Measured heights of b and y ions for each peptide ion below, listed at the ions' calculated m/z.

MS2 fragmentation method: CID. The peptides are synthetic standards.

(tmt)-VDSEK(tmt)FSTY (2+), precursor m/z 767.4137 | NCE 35
329.239	20 [b1]
444.266	88 [b2]
509.303	24 [b5(2+)]
517.229	2 [y4]
531.298	8 [b3]
545.785	3 [y7(2+)]
582.837	54 [b6(2+)]
603.298	5 [y8(2+)]
626.353	78 [b7(2+)]
660.340	31 [b4]
676.877	100 [b8(2+)]
874.487	29 [y5]
1003.530	7 [y6]
1017.598	4 [b5]
1090.562	84 [y7]
1164.667	2 [b6]
1205.589	35 [y8]
1251.698	2 [b7]

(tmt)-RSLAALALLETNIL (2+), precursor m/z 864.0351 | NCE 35
359.229	4 [y3]
456.795	5 [b7(2+)]
473.303	2 [b2]
513.337	4 [b8(2+)]
569.879	9 [b9(2+)]
586.387	7 [b3]
634.400	19 [b10(2+)]
657.424	5 [b4]
684.924	12 [b11(2+)]
702.403	2 [y6]
728.462	28 [b5]
741.946	100 [b12(2+)]
798.488	61 [b13(2+)]
815.487	5 [y7]
841.546	30 [b6]
912.583	8 [b7]
1025.667	12 [b8]
1070.646	1 [y10]
1138.751	9 [b9]
1141.683	1 [y11]
1267.794	5 [b10]
1368.841	3 [b11]
1482.884	3 [b12]

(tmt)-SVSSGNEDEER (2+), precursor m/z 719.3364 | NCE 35
304.162	39 [y2]
317.202	15 [b1]
416.271	24 [b2]
433.204	45 [y3]
503.303	14 [b3]
548.231	21 [y4]
590.335	10 [b4]
647.356	9 [b5]
677.274	4 [y5]
761.399	15 [b6]
791.317	3 [y6]
848.338	11 [y7]
890.442	31 [b7]
935.370	13 [y8]
1005.469	100 [b8]
1022.402	28 [y9]
1121.471	14 [y10]
1134.511	46 [b9]
1263.554	25 [b10]

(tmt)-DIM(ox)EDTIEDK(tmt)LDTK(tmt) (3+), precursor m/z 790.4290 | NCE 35
345.197	9 [b1]
376.276	15 [y1]
458.281	8 [b2]
477.323	49 [y2]
589.363	19 [y6(2+)]
592.350	6 [y3]
605.317	5 [b3]
653.885	7 [y7(2+)]
705.434	8 [y4]
710.427	6 [y8(2+)]
734.359	14 [b4]
760.950	57 [y9(2+)]
818.464	6 [y10(2+)]
832.926	7 [b10(2+)]
849.386	14 [b5]
882.985	5 [y11(2+)]
889.468	7 [b11(2+)]
946.982	64 [b12(2+)]
950.434	3 [b6]
956.503	5 [y12(2+)]
997.506	4 [b13(2+)]
1013.045	7 [y13(2+)]
1062.692	48 [y5]
1063.518	100 [b7]
1177.719	2 [y6]
1192.561	4 [b8]
1306.762	2 [y7]
1307.587	18 [b9]

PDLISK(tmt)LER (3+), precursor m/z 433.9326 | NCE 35
175.119	8 [y1]
213.087	24 [b2]
304.162	2 [y2]
326.171	20 [b3]
387.755	6 [y4(2+)]
417.246	100 [y3]
431.271	2 [y5(2+)]
439.255	1 [b4]
442.276	7 [b6(2+)]
487.813	61 [y6(2+)]
498.818	2 [b7(2+)]
526.287	20 [b5]
544.355	79 [y7(2+)]
563.339	4 [b8(2+)]
601.869	81 [y8(2+)]

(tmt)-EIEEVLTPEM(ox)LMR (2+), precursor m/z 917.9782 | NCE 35
359.213	40 [b1]
472.297	40 [b2]
601.339	20 [b3]
730.382	60 [b4]
792.374	40 [y6]
829.450	80 [b5]
893.422	40 [y7]
942.535	100 [b6]
1006.506	40 [y8]
1043.582	80 [b7]
1105.574	20 [y9]
1363.660	20 [y11]

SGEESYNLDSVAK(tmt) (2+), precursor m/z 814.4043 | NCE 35
274.103	3 [b3]
376.276	64 [y1]
403.146	9 [b4]
431.266	2 [y6(2+)]
447.313	100 [y2]
488.287	3 [y7(2+)]
490.178	5 [b5]
546.381	25 [y3]
569.819	3 [y8(2+)]
613.335	3 [y9(2+)]
633.413	39 [y4]
653.241	13 [b6]
677.856	7 [y10(2+)]
742.378	20 [y11(2+)]
748.440	74 [y5]
767.284	12 [b7]
770.888	12 [y12(2+)]
861.524	25 [y6]
880.368	24 [b8]
975.567	38 [y7]
995.395	18 [b9]
1082.427	8 [b10]
1138.631	13 [y8]
1181.496	29 [b11]
1225.663	14 [y9]
1252.533	25 [b12]
1354.705	1 [y10]

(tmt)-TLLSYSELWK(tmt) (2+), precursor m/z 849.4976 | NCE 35
331.218	33 [b1]
376.276	51 [y1]
444.302	62 [b2]
557.386	71 [b3]
562.355	71 [y2]
627.850	3 [y8(2+)]
644.418	50 [b4]
675.439	62 [y3]
804.482	24 [y4]
807.481	27 [b5]
891.514	64 [y5]
894.513	21 [b6]
1023.556	56 [b7]
1054.577	48 [y6]
1136.640	62 [b8]
1141.609	100 [y7]
1254.693	48 [y8]
1322.719	23 [b9]
1367.777	42 [y9]

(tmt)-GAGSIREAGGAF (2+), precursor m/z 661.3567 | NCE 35
237.123	3 [y2]
287.192	7 [b1]
358.229	7 [b2]
386.237	14 [b6(2+)]
415.250	6 [b3]
422.203	3 [y5]
450.759	19 [b7(2+)]
454.235	4 [y9(2+)]
482.746	3 [y10(2+)]
486.277	10 [b8(2+)]
502.282	12 [b4]
514.788	18 [b9(2+)]
543.299	22 [b10(2+)]
551.246	1 [y6]
578.817	100 [b11(2+)]
615.366	21 [b5]
707.347	4 [y7]
771.467	6 [b6]
820.431	4 [y8]
900.510	1 [b7]
907.463	6 [y9]
964.485	18 [y10]
971.547	3 [b8]
1035.522	10 [y11]
1085.590	3 [b10]
1156.627	3 [b11]

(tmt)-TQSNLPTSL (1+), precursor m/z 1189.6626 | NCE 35
417.234	1 [y4]
459.276	5 [b2]
546.308	8 [b3]
660.351	57 [b4]
773.435	100 [b5]
870.488	3 [b6]
971.536	13 [b7]
1058.568	18 [b8]

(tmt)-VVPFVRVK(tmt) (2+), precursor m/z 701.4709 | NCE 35
329.239	43 [b1]
376.276	36 [y1]
428.307	41 [b2]
464.303	8 [b6(2+)]
475.344	5 [y2]
487.821	11 [y6(2+)]
513.837	21 [b7(2+)]
525.360	1 [b3]
537.355	7 [y7(2+)]
631.445	4 [y3]
672.428	17 [b4]
730.514	7 [y4]
771.497	5 [b5]
877.582	3 [y5]
927.598	8 [b6]
974.635	100 [y6]
1026.666	9 [b7]
1073.703	41 [y7]

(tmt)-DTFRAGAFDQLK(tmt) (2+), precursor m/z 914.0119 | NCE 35
345.197	1 [b1]
376.276	19 [y1]
489.360	5 [y2]
593.313	1 [b3]
605.806	5 [b9(2+)]
617.418	35 [y3]
669.836	4 [b10(2+)]
691.393	3 [y10(2+)]
726.378	4 [b11(2+)]
732.445	6 [y4]
741.917	100 [y11(2+)]
749.414	5 [b4]
820.451	4 [b5]
877.473	9 [b6]
879.514	2 [y5]
948.510	1 [b7]
950.551	2 [y6]
1007.572	3 [y7]
1078.609	6 [y8]
1095.578	3 [b8]
1210.605	51 [b9]
1234.711	1 [y9]
1338.664	2 [b10]
1451.748	8 [b11]
1482.827	4 [y11]

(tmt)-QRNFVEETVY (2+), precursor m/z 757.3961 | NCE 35
281.150	1 [y2]
358.229	3 [b1]
437.758	4 [b5(2+)]
502.280	15 [b6(2+)]
511.240	2 [y4]
514.330	2 [b2]
566.801	43 [b7(2+)]
617.325	100 [b8(2+)]
628.373	2 [b3]
666.859	90 [b9(2+)]
739.351	8 [y6]
775.441	2 [b4]
874.510	5 [b5]
1003.552	6 [b6]
1132.595	6 [b7]
1156.563	5 [y9]
1233.642	8 [b8]
1332.711	3 [b9]